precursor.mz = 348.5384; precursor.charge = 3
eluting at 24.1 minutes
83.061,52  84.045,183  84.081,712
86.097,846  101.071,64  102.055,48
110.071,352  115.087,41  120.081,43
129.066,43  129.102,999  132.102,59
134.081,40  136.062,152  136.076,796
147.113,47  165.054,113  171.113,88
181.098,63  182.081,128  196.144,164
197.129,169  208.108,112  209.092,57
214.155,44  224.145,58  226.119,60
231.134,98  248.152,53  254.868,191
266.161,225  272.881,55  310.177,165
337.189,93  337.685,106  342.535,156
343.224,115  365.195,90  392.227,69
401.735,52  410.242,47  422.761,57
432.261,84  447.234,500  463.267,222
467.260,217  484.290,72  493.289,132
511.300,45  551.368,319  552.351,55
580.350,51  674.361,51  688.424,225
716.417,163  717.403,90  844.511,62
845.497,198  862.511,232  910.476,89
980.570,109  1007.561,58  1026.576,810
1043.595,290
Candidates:
#1 QLKGGIHKY (confident)
Modified residues: none; Elemental formula: C48H78N14O12; Monoisotopic mass: 1042.5924 Da; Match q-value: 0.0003; Protein: Thiosulfate sulfurtransferase/rhodanese-like domain-containing protein 2 (TSTD2, Q5T7W7); Protein positions: 379-387; Organism: Homo sapiens
Fragment matches: imm. L/I 86.097 | imm. Y 136.076 | imm. K-17 84.081 | y3 447.234 | imm. H 110.071 | parent 1043.595 | b8 862.511 | b5-17 467.260 | b8-17 845.497 | imm. Q-17 84.045 | y2 310.177 | b7-18 716.417 | parent-18(3+) 342.535 | y1 182.081 | y6(2+) 337.685 | internal GGIH 365.195 | b7-17 717.403 | b5 484.290 | a1 101.071 | b8-18 844.511 | b8-18(2+) 422.761 | y7(2+) 401.735 | y6 674.361 | b6-17 580.350 | b4-17 410.242 | a2 214.155

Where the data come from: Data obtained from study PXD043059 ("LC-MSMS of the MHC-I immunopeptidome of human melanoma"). Sample organism: Homo sapiens. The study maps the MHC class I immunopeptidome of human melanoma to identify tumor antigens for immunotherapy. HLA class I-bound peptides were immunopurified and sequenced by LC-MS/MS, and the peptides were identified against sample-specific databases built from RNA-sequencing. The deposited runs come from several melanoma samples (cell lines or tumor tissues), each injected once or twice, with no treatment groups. Experimental condition: extract: MHC class I immunoprecipitated peptides. There was no protease digestion in this experiment. Source instrument: orbitrap.